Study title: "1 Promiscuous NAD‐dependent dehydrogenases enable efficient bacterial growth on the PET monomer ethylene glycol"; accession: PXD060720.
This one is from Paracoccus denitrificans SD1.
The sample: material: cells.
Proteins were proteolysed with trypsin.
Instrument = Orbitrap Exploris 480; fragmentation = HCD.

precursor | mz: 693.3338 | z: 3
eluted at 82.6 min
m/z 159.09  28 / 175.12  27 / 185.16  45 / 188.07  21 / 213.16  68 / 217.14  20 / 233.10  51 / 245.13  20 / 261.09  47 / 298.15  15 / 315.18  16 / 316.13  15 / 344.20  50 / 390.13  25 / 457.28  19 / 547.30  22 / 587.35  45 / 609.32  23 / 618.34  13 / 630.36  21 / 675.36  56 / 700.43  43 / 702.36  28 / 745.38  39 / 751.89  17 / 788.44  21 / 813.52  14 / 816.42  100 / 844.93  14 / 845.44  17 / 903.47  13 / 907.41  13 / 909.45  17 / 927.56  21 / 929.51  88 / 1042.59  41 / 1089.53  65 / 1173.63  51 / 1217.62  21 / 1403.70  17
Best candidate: MEEWVWKGEDLGASWVR
Reliability: 0.99
Mods: none
Elemental formula: C95H136N24O27S
Matched intensity: 39%
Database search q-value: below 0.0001
Species: Paracoccus denitrificans
Neutral mass: 2076.980 Da
Identified fragments: y1 = 175.12, y4 = 547.30, y5 = 618.34, y6 = 675.36, y7 = 788.44, y8 = 903.47, y10 = 1089.53, y11 = 1217.62, y11++ = 609.32, y12 = 1403.70, y12++ = 702.36, y13++ = 751.89, y14++ = 844.93, y15++ = 909.45, b2 = 261.09, b3 = 390.13, a2 = 233.10, imm. W = 159.09